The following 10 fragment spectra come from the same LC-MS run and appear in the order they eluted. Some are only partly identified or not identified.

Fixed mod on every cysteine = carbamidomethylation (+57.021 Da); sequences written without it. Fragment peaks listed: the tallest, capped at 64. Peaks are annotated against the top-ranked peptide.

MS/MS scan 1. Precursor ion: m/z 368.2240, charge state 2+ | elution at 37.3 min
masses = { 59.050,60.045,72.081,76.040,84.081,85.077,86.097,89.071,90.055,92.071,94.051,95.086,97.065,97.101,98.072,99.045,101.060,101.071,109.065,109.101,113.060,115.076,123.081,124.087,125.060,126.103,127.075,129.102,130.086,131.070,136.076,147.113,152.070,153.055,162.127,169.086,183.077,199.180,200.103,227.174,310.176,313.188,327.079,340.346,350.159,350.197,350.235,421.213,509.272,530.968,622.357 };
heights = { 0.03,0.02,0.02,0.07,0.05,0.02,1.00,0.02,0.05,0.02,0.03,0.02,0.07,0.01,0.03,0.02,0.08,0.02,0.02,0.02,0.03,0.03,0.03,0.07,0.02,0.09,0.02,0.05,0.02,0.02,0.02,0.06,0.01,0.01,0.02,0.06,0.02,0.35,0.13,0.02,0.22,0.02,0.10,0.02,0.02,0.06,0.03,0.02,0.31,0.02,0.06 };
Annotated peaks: none made
Hits: no confident match

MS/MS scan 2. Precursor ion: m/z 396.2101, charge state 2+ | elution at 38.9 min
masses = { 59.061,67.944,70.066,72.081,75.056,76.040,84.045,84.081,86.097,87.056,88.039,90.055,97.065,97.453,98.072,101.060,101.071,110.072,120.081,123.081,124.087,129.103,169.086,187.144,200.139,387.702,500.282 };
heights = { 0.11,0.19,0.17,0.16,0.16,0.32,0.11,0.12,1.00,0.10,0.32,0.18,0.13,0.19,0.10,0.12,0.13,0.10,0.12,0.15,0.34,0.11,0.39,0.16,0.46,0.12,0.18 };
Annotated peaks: {"90.055": "y1", "387.702": "parent-NH3^2+"}
Hits:
#1 SSRRSAGA (55%)

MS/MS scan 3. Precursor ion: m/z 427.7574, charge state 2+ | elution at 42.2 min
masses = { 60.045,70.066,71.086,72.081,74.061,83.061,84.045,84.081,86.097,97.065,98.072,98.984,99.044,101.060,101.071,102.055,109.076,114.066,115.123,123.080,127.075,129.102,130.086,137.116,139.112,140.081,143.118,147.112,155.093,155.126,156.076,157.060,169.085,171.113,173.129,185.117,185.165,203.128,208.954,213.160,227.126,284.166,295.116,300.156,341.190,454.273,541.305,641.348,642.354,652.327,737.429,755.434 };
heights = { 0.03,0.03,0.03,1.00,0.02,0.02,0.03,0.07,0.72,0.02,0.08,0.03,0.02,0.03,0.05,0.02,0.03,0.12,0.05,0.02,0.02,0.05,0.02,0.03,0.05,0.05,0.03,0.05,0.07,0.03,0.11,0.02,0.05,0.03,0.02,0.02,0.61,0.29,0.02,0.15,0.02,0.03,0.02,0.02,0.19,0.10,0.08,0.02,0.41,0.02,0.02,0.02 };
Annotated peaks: none made
Hits: not identified

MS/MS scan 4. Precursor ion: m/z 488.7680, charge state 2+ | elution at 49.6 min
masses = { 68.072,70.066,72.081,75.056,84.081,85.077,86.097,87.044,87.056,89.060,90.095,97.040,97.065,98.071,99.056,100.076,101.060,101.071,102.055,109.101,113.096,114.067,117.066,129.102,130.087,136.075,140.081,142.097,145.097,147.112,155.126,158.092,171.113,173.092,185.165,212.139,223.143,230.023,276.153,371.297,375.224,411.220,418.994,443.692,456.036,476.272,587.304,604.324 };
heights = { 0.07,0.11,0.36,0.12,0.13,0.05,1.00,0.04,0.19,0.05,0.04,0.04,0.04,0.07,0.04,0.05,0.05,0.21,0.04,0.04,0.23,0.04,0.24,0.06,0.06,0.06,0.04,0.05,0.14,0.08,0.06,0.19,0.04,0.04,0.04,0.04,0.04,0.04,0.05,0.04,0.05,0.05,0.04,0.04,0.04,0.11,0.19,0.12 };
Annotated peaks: none made
Hits: unidentified

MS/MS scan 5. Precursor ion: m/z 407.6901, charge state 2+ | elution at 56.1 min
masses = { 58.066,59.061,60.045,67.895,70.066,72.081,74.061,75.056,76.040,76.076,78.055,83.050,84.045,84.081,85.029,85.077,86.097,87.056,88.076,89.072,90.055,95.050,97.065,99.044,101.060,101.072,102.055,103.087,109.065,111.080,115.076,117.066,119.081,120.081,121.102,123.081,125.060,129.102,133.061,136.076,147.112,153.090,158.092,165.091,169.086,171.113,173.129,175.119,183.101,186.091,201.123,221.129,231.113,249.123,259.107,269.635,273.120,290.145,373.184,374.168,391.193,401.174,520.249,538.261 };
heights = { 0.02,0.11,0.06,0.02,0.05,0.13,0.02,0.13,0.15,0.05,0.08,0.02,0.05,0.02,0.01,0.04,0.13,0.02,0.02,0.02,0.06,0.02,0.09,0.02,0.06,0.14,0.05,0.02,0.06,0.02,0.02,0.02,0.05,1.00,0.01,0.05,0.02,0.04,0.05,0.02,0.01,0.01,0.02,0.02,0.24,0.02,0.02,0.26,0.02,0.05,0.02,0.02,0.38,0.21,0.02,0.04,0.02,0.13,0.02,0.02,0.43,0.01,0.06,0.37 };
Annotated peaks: none made
Hits: not identified

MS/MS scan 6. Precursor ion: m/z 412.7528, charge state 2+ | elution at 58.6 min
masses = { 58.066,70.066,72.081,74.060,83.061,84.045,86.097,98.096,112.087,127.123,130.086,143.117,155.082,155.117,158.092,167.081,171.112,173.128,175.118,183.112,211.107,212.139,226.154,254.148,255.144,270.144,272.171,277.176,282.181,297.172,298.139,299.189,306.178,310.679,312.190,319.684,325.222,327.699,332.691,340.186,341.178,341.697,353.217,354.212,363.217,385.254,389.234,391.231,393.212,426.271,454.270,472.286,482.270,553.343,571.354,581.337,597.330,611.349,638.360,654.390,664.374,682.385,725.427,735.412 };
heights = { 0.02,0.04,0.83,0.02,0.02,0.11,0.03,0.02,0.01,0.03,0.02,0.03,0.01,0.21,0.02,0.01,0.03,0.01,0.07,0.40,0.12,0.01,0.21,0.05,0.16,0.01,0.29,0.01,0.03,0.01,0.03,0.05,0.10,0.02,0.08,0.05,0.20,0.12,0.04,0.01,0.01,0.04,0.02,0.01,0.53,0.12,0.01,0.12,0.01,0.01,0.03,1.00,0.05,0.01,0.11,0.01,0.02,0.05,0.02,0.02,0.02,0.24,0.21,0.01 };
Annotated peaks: none made
Hits: unassigned

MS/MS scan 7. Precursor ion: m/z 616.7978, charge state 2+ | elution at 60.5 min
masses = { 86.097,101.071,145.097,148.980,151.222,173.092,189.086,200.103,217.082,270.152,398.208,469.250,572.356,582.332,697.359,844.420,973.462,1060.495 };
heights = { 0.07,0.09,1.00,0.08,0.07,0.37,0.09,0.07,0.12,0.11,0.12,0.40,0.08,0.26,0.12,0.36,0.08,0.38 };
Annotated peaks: none made
Hits: unassigned

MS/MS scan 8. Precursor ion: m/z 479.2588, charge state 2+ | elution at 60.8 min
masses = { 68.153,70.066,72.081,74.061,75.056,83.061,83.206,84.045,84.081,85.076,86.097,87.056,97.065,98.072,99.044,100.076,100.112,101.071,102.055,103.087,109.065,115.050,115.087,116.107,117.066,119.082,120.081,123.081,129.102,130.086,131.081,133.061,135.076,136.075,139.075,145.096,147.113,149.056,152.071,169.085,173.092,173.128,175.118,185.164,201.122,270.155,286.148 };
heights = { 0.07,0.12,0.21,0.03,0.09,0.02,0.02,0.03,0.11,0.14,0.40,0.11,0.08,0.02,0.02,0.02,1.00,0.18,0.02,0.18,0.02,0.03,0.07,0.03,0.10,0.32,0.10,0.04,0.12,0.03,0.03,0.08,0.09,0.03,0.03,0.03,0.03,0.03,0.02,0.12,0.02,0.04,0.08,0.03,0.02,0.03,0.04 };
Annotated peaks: none made
Hits: no confident match

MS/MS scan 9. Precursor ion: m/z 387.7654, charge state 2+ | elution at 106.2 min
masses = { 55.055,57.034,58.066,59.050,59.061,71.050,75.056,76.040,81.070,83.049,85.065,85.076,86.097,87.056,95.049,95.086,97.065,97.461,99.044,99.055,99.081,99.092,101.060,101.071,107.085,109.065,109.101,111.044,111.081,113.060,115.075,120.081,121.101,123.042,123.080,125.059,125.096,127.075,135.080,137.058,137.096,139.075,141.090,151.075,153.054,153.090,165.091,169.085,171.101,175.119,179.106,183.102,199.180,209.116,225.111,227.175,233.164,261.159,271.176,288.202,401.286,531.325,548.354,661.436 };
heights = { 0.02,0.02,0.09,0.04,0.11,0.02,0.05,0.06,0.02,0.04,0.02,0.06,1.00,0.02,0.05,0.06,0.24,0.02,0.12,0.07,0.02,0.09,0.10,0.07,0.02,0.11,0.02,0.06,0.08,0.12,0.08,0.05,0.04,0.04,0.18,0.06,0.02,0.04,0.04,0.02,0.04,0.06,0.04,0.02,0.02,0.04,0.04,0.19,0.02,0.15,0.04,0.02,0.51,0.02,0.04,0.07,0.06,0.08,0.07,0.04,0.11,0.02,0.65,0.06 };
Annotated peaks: none made
Hits: no confident match

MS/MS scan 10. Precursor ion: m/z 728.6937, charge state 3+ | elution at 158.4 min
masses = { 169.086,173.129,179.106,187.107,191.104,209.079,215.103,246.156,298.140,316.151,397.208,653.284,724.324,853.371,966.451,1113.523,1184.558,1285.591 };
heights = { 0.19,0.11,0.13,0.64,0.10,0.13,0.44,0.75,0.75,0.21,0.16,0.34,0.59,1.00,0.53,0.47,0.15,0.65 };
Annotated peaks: none made
Hits: no peptide assigned

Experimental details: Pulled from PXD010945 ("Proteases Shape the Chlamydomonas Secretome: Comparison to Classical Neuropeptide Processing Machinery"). The sample derives from Chlamydomonas reinhardtii. Enzymatic digestion was performed using trypsin. Mass spectrometer used: Orbitrap Fusion.